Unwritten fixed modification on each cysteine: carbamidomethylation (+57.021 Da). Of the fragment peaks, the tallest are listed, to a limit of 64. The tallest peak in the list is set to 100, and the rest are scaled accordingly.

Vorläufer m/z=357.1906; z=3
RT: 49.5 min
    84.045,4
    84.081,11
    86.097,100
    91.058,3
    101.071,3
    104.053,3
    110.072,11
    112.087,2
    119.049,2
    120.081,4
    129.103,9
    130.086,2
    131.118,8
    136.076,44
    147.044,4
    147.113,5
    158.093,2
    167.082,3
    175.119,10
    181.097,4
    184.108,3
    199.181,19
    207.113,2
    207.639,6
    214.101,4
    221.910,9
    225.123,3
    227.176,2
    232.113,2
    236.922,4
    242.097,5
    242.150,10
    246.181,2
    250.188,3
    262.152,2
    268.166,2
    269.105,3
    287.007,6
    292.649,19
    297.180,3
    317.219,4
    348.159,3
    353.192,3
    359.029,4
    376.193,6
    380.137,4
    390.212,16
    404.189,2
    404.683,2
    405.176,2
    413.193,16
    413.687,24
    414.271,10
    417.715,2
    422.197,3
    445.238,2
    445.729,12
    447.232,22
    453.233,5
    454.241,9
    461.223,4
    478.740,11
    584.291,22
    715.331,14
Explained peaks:
mz,ion
175.12,y1 +R
262.15,y2 +S
376.19,y3 +N
447.23,y4 +A
584.29,y5 +H
292.65,y5++
715.33,y6 +M
422.20,y7++ +Q
478.74,y8++ +L
227.18,b2 +LL
158.09,y1-NH3
413.19,y7-H2O++
413.69,y7-NH3++
199.18,a2
242.15,LQ internal
269.11,MH internal
84.05,immonium Q-NH3
86.10,immonium L/I
101.07,immonium Q
104.05,immonium M
110.07,immonium H
112.09,immonium R-NH3
Peptide matches:
* LLQMHANSR [99%]
Mods: none; Calculated monoisotopic mass: 1068.5498 Da; Intensity explained: 56%; Bond coverage: 8 of 8; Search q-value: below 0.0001; Neutral mass: 1068.550 Da; Order taken from the database: none

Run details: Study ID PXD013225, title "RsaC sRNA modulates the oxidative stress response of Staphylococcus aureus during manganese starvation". Taxon: Staphylococcus aureus. Conditions of this sample: material: cytoplasmic proteins; method: label-free nanoLC-MS/MS. Protein digestion was performed with trypsin.